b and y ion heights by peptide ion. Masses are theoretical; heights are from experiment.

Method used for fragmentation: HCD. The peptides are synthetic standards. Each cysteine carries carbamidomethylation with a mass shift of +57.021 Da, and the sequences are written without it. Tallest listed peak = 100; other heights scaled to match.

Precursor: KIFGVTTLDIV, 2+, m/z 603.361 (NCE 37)
118.086 <38> [y1]  231.170 <23> [y2]  242.186 <9> [b2]  389.255 <21> [b3]  446.276 <9> [b4]  545.345 <45> [b5]  646.392 <18> [b6]  747.440 <34> [b7]
860.524 <15> [b8]  975.551 <100> [b9]  1088.635 <3> [b10]

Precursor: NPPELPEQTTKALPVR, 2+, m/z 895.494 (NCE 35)
175.119 <32> [y1]  212.103 <14> [b2]  309.156 <6> [b3]  371.240 <22> [y3]  438.198 <16> [b4]  484.324 <8> [y4]  507.309 <2> [y9(2+)]  551.282 <11> [b5]
555.361 <9> [y5]  571.830 <2> [y10(2+)]  620.356 <28> [y11(2+)]  676.898 <9> [y12(2+)]  683.456 <5> [y6]  741.420 <2> [y13(2+)]  784.504 <7> [y7]  789.946 <17> [y14(2+)]
838.473 <60> [y15(2+)]  885.552 <11> [y8]  1013.610 <13> [y9]  1142.653 <6> [y10]  1239.706 <100> [y11]  1352.790 <13> [y12]  1481.832 <9> [y13]  1578.885 <35> [y14]

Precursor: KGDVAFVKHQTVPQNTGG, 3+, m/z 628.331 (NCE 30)
133.061 <9> [y2]  186.124 <4> [b2]  234.108 <26> [y3]  301.151 <6> [b3]  400.219 <7> [b4]  491.777 <5> [b9(2+)]  573.263 <35> [y6]  606.330 <10> [b11(2+)]
618.325 <6> [b6]  655.864 <100> [b12(2+)]  704.391 <11> [b13(2+)]  717.393 <9> [b7]  768.420 <48> [b14(2+)]  825.442 <47> [b15(2+)]  845.488 <6> [b8]  1310.722 <9> [b12]

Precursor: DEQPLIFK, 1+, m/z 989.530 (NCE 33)
147.113 <12> [y1]  245.077 <32> [b2]  294.181 <39> [y2]  373.135 <89> [b3]  407.265 <38> [y3]  470.188 <60> [b4]  520.349 <3> [y4]  583.272 <46> [b5]
617.402 <100> [y5]  696.356 <19> [b6]  745.461 <3> [y6]  843.425 <5> [b7]  874.503 <6> [y7]

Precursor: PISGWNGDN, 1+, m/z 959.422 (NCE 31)
133.061 <18> [y1]  211.144 <55> [b2]  298.176 <59> [b3]  355.198 <67> [b4]  419.152 <46> [y4]  541.277 <97> [b5]  605.231 <24> [y5]  655.320 <83> [b6]
662.253 <24> [y6]  749.285 <43> [y7]  827.368 <100> [b8]

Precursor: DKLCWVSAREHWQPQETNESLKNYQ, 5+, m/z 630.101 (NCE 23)
147.076 <100> [y1]  244.129 <18> [b2]  310.140 <12> [y2]  333.184 <4> [y5(2+)]  357.213 <7> [b3]  376.701 <5> [y6(2+)]  424.183 <3> [y3]  552.278 <49> [y4]
566.272 <49> [b13(3+)]  623.306 <15> [b10(2+)]  641.309 <39> [b15(3+)]  665.362 <47> [y5]  684.323 <67> [b16(3+)]  691.835 <12> [b11(2+)]  703.323 <13> [b5]  718.006 <37> [b17(3+)]
752.394 <56> [y6]  756.020 <35> [b18(3+)]  784.875 <17> [b12(2+)]  799.034 <33> [b19(3+)]  802.392 <5> [b6]  828.045 <10> [b20(3+)]  848.904 <62> [b13(2+)]  881.436 <13> [y7]
946.452 <11> [b23(3+)]  961.460 <5> [b15(2+)]  1025.981 <5> [b16(2+)]

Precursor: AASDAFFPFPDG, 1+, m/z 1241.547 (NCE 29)
288.119 <100> [y3]  345.140 <5> [b4]  416.178 <4> [b5]  435.187 <9> [y4]  532.240 <55> [y5]  563.246 <18> [b6]  679.309 <30> [y6]  710.314 <12> [b7]
807.367 <7> [b8]  826.377 <2> [y7]  954.436 <6> [b9]

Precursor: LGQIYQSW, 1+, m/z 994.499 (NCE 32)
171.113 <4> [b2]  205.097 <10> [y1]  292.129 <48> [y2]  299.171 <100> [b3]  412.255 <17> [b4]  420.188 <5> [y3]  575.319 <12> [b5]  583.251 <5> [y4]
703.377 <4> [b6]  790.409 <3> [b7]

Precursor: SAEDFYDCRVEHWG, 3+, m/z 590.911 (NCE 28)
159.076 <51> [b2]  262.119 <17> [y2]  288.119 <9> [b3]  399.178 <12> [y3]  403.146 <6> [b4]  472.214 <17> [y7(2+)]  529.727 <17> [y8(2+)]  611.259 <30> [y9(2+)]
684.793 <48> [y10(2+)]  742.307 <63> [y11(2+)]  755.307 <8> [b12(2+)]  806.828 <100> [y12(2+)]  842.346 <9> [y13(2+)]  1058.447 <5> [y8]

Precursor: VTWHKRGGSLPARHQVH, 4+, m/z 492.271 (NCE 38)
156.077 <100> [y1]  201.123 <5> [b2]  255.145 <7> [y2]  383.204 <2> [y3]  422.730 <6> [y7(2+)]  433.243 <2> [b7(2+)]  461.754 <2> [b8(2+)]  479.272 <1> [y8(2+)]
481.608 <5> [y13(3+)]  520.263 <2> [y4]  527.294 <16> [y14(3+)]  571.313 <1> [b15(3+)]  579.810 <1> [y11(2+)]  589.320 <10> [y15(3+)]  623.003 <7> [y16(3+)]  657.861 <1> [y12(2+)]
721.908 <6> [y13(2+)]  747.401 <2> [y6]  790.437 <8> [y14(2+)]  792.437 <12> [b14(2+)]  844.454 <9> [y7]  856.466 <4> [b15(2+)]